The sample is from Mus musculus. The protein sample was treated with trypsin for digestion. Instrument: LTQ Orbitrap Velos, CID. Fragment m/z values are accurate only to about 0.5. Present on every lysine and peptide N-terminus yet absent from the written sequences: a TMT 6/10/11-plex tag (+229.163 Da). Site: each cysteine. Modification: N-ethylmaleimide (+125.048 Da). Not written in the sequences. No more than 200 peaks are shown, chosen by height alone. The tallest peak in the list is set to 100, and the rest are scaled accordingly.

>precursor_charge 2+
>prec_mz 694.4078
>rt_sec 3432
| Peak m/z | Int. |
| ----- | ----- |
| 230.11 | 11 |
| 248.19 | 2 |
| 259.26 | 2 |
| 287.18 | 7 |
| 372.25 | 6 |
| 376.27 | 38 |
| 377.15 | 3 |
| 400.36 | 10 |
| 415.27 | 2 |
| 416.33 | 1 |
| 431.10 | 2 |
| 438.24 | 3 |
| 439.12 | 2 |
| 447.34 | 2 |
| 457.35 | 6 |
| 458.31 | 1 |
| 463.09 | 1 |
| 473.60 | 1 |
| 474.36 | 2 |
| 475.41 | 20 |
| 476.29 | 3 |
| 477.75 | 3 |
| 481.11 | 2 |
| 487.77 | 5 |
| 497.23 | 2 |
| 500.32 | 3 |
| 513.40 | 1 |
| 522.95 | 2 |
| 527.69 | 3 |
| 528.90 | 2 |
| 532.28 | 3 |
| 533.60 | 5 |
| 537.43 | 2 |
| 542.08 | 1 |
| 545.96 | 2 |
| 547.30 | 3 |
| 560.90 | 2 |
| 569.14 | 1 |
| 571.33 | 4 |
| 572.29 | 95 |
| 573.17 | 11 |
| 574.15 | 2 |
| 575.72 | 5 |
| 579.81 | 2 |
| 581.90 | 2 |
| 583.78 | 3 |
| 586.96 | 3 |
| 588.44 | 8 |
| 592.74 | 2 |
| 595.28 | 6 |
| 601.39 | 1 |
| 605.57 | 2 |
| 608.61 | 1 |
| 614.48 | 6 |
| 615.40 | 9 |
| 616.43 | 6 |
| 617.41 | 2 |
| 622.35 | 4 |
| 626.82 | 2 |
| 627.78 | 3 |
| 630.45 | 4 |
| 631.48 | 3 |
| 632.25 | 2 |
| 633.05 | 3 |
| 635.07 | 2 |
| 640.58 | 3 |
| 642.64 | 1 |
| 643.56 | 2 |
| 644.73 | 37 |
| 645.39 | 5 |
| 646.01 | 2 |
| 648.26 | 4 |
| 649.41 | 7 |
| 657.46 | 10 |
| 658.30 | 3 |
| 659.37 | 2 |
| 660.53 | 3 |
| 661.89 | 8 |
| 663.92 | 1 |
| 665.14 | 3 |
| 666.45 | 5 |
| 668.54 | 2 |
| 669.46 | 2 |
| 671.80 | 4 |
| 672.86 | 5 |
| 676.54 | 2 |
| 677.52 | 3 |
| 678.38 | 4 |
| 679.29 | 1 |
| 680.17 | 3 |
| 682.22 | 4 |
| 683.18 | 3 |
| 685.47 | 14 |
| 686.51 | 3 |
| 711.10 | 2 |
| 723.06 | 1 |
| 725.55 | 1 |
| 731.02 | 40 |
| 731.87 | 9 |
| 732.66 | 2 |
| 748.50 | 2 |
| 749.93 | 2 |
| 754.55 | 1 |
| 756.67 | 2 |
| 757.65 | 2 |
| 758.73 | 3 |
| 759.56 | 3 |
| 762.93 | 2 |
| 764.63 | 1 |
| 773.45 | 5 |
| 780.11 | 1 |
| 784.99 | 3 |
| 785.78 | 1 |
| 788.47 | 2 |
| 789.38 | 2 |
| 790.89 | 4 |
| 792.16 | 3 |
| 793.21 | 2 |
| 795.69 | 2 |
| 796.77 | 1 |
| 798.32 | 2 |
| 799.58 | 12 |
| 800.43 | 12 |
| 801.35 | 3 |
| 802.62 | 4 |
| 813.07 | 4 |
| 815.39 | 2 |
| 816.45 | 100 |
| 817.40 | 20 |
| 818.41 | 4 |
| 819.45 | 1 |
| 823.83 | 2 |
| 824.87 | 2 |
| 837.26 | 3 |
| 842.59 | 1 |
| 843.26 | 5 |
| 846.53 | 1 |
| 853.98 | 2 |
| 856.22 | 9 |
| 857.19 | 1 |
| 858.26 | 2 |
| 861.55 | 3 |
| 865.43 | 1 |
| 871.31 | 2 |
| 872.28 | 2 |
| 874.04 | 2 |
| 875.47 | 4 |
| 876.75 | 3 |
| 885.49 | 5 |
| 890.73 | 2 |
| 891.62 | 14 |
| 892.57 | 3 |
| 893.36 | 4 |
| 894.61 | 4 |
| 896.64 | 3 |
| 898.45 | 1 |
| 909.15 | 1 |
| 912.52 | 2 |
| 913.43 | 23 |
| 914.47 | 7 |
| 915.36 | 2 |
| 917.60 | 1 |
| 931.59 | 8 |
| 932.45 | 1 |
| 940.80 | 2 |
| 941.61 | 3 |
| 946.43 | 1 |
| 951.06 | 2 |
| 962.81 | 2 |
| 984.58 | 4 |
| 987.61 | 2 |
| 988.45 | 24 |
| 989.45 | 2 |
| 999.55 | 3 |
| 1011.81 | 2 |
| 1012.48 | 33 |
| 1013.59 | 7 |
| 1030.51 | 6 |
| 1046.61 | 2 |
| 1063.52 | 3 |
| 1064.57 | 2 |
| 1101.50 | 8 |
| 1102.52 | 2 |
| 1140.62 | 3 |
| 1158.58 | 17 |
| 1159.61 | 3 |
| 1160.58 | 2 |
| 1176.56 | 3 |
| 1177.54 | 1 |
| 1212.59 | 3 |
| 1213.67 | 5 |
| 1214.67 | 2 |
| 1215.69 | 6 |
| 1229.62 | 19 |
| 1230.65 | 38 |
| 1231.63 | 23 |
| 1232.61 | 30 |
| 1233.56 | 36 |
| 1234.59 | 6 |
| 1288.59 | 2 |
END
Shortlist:
- GLGDCLVK 99%
Mods: only the fixed ones | Calculated mass: 1386.7947 Da | Error: +4.6 ppm | Bonds covered: 6 of 7 | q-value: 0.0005 | Protein match: ADP/ATP translocase 2 (Slc25a5, P51881) | Stretches of unproven order: G3-D4
Ion assignments: y1 (376.27); y2 (475.41); y3 (588.44); y4 (816.45); y6 (988.45); y7 (1101.50); b1 (287.18); b2 (400.36); b4 (572.29); b6 (913.43); b7 (1012.48); y3-NH3 (571.33); a2 (372.25); p-H2O²⁺ (685.47); y1+i (377.15); y2+i (476.29); b4+i (573.17); y4+i (817.40); y6+i (989.45); b7+i (1013.59); y7+i (1102.52)